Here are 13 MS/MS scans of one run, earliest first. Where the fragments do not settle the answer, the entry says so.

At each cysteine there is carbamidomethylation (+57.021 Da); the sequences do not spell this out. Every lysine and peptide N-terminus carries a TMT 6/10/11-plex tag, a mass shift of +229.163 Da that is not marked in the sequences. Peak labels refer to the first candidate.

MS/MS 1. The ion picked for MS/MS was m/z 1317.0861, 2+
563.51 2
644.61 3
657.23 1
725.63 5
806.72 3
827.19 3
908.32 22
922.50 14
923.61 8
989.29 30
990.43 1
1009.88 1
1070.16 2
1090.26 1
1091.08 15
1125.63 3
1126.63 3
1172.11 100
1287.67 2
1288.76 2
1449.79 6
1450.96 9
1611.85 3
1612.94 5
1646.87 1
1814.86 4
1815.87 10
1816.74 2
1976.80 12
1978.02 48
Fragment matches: none made
Top hit: none found

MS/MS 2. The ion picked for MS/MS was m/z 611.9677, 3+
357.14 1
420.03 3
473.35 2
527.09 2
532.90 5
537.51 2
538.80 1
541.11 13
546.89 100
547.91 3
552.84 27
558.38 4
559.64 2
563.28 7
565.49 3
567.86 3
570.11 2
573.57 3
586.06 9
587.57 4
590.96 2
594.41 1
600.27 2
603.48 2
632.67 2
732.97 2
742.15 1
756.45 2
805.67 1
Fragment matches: none made
Top hit: no reliable match

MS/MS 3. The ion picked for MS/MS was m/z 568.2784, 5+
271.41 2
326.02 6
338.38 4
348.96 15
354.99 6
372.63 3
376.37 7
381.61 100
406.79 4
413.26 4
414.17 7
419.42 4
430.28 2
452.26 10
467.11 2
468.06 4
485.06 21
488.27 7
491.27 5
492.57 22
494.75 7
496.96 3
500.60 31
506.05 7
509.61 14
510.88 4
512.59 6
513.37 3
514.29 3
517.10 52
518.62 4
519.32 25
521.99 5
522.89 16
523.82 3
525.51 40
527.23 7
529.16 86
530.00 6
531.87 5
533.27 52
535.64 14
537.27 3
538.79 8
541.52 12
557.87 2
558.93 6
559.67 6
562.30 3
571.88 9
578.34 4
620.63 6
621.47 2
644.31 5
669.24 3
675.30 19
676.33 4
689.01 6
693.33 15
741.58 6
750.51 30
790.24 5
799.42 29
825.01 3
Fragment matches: none made
Top hit: unknown

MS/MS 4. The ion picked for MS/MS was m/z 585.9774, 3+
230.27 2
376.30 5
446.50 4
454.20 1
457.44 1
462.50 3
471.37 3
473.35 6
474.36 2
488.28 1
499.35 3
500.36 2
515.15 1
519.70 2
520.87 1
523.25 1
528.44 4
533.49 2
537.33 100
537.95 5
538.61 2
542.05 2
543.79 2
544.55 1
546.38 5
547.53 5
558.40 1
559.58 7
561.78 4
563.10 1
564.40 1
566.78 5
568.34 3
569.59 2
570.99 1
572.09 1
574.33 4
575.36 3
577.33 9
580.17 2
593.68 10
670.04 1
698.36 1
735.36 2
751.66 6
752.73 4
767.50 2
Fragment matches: none made
Top hit: none found

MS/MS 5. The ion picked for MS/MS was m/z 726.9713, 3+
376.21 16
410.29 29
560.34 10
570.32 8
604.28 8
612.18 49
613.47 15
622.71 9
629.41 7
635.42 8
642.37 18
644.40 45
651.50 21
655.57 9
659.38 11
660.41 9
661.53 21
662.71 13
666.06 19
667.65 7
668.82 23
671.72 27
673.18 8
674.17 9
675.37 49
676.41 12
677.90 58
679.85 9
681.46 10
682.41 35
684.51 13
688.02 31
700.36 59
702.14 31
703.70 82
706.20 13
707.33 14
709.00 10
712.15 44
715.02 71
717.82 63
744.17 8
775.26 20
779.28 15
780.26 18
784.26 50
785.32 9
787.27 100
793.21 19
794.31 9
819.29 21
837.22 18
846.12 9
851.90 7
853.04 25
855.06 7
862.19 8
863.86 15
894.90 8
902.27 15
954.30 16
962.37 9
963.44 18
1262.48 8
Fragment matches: none made
Top hit: unidentified

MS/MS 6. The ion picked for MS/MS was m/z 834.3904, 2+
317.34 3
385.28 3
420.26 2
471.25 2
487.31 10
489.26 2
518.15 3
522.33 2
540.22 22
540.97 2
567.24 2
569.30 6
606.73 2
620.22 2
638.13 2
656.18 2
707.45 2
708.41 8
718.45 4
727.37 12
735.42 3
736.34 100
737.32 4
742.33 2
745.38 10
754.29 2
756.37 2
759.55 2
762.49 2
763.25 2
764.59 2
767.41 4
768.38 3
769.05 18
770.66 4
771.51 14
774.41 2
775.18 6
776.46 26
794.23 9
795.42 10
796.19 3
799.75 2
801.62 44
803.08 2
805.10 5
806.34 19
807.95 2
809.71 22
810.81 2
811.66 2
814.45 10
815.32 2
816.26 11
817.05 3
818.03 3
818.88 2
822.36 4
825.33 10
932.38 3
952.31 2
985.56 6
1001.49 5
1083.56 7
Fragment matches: 385.28 y3 | 569.30 y5 | 736.34 y6 | 1083.56 y9 | 317.34 b1 | 795.42 b5 | 932.38 b6 | 718.45 y6-H2O | 985.56 y9-H3PO4 | 487.31 b3-H3PO4 | 1001.49 b7-H3PO4 | 767.41 a5 | 825.33 precursor-H2O++ | 737.32 y6 isotope
Top hit: SST(ph)PLHS(ph)PSPIR
Chance of being right: 70%
Not ruled out: SS(ph)TPLHS(ph)PSPIR, probability 15%; S(ph)STPLHS(ph)PSPIR, probability 10%

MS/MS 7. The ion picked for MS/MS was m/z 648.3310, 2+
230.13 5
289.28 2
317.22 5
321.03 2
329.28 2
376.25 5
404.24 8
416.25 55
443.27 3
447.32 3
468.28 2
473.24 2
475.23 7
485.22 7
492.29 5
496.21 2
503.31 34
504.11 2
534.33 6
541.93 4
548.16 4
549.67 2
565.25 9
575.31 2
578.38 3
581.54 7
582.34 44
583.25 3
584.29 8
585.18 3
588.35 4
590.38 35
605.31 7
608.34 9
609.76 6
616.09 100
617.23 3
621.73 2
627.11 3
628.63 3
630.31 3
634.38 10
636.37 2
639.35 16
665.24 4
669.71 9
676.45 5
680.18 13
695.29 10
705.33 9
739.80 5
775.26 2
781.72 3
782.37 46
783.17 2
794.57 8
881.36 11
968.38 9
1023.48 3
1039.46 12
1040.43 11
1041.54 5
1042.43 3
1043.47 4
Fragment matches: 416.25 y4 | 680.18 y6 | 317.22 b1 | 404.24 b2 | 503.31 b3 | 565.25 y5-H2O | 582.34 y6-H3PO4 | 695.29 y7-H3PO4 | 775.26 y7-H2O | 794.57 y8-H3PO4 | 881.36 y9-H3PO4 | 782.37 b6-H3PO4 | 1023.48 b9-H3PO4 | 289.28 a1 | 376.25 a2 | 475.23 a3 | 588.35 a4 | 639.35 precursor-H2O++ | 783.17 b6-H3PO4 isotope
Top hit: SSVLPS(ph)PSGR
Chance of being right: 95%
Not ruled out: SSVLPSPS(ph)GR, probability 5%
Mods: phosphorylation on S6; Formula: C49[13C]4H92N14[15N]O20P; Bond coverage: 5 of 9

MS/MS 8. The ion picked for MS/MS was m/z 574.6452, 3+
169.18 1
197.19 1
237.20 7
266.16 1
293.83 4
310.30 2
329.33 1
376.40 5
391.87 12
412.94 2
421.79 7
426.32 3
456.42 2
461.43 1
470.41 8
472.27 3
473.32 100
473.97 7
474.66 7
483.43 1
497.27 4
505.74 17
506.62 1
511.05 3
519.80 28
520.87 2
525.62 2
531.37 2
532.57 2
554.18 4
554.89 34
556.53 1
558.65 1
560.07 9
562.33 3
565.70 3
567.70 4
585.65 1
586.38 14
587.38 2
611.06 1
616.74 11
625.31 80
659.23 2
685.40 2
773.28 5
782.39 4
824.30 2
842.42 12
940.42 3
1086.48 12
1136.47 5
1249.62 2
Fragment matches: 376.40 y1 | 473.32 y2 | 237.20 y2++ | 586.38 y3 | 293.83 y3++ | 782.39 y5 | 391.87 y5++ | 532.57 y7++ | 659.23 b4 | 773.28 b5 | 940.42 b6 | 1136.47 b8 | 1249.62 b9 | 625.31 b9++ | 426.32 y6-H3PO4++ | 842.42 b6-H3PO4 | 421.79 b6-H3PO4++ | 470.41 b7-H3PO4++ | 560.07 b8-H2O++ | 616.74 b9-H2O++ or b9-NH3++ | 587.38 y3 isotope
Top hit: VSDQNS(ph)PVLPK
Chance of being right: 99%
Mods: phosphorylation on S6; Formula: C67[13C]8H127N16[15N]2O25P; Bond coverage: 6 of 10

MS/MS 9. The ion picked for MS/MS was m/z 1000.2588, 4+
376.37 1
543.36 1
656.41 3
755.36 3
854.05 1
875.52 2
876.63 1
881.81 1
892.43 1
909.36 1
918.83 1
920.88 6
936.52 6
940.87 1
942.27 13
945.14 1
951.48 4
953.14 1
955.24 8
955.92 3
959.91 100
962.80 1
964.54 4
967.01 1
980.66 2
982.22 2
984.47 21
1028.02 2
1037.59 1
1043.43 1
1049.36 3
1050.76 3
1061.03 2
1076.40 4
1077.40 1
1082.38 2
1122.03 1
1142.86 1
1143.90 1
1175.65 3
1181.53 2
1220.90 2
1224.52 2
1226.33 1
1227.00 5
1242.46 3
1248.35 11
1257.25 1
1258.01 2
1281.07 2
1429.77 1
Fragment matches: 942.27 y17+++ | 980.66 y18+++ | 656.41 b4 | 755.36 b5 | 1049.36 y20-H3PO4+++
Top hit: EIAIVHS(ph)DAEKEQEEEEQKQEM(ox)EVK
Chance of being right: 90%
Mods: phosphorylation on S7 and oxidation on M22; Formula: C156[13C]16H282N37[15N]4O62PS; Bond coverage: 4 of 24; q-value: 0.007

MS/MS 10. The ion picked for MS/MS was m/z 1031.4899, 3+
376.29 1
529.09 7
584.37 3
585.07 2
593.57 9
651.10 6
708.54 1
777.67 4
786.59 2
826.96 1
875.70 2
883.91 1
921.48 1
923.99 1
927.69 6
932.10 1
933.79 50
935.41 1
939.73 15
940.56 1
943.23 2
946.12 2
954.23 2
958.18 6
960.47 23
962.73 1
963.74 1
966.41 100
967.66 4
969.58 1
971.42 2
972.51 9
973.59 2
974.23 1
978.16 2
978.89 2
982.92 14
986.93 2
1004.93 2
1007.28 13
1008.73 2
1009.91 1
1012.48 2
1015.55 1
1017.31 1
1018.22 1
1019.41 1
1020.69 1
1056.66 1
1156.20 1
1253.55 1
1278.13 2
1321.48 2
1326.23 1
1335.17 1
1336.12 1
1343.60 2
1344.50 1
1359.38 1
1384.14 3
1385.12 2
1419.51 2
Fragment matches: none made
Top hit: unidentified

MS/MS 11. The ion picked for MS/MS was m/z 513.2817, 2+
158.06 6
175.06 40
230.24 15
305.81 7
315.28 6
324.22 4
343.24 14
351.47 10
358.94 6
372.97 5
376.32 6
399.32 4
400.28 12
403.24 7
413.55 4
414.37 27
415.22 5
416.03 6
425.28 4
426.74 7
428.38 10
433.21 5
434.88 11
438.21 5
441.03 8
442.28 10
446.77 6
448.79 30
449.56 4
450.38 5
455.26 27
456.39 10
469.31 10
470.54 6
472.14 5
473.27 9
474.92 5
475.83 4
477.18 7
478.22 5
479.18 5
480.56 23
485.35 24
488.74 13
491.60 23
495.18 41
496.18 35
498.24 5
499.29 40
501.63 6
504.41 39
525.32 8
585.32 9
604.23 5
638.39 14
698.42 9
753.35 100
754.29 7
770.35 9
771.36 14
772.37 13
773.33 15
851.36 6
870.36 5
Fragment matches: none made
Top hit: none found

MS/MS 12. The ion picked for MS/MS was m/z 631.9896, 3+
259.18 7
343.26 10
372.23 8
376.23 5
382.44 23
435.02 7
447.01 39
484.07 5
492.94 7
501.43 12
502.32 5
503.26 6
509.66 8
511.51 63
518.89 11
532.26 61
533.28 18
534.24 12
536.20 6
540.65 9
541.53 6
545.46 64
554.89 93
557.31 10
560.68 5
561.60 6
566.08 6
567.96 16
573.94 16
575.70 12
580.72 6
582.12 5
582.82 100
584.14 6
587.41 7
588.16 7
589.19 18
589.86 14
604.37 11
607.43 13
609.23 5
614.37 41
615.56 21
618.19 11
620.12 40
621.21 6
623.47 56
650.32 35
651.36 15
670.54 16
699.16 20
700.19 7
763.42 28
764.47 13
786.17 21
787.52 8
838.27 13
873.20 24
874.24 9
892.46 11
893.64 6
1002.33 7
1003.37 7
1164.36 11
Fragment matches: 435.02 y3 | 532.26 y4 | 699.16 y5 | 786.17 y6 | 873.20 y7 | 1002.33 y8 | 566.08 y9++ | 343.26 b1 | 650.32 b4 | 763.42 b5 | 892.46 b6 | 511.51 b7++ | 554.89 b8++ | 557.31 y9-H2O++ | 573.94 y10-H3PO4++ | 589.19 b9-H2O++ | 533.28 y4 isotope | 651.36 b4 isotope | 700.19 y5 isotope | 764.47 b5 isotope | 874.24 y7 isotope | 893.64 b6 isotope
Top hit: IPPIIEESSS(ph)PPYR
Chance of being right: 90%
Not ruled out: IPPIIEESS(ph)SPPYR, probability 10%
Mods: phosphorylation on S10; Formula: C80[13C]4H134N18[15N]O28P; Bond coverage: 9 of 13; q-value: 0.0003

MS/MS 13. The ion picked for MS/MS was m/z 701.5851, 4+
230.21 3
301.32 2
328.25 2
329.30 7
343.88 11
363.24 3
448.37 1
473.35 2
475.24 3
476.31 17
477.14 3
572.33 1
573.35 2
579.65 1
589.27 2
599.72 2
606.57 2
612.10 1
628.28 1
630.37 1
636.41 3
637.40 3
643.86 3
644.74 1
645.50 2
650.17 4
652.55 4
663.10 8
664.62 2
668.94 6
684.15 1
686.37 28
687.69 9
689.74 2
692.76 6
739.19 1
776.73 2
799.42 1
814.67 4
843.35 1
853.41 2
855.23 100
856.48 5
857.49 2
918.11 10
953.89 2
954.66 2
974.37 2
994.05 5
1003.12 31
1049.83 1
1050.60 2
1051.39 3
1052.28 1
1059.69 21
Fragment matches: none made
Top hit: unassigned

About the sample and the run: The sample is from Homo sapiens. The study examines how short (3 h) amino acid withdrawal remodels the phosphoproteome of cytosolic and nuclear fractions of HEK293T cells. Fractionated samples from fed and starved cells were combined by TMT labelling, enriched for phosphopeptides and split into high-pH fractions. The sample: strain: HEK293T; material: cells; extract: phosphopeptide enrichment (Fe-NTA); fraction: 5. The proteins had been digested by trypsin. Instrument = Orbitrap Fusion Lumos; fragmentation = CID. The fragment scans are low resolution (about ±0.5 m/z).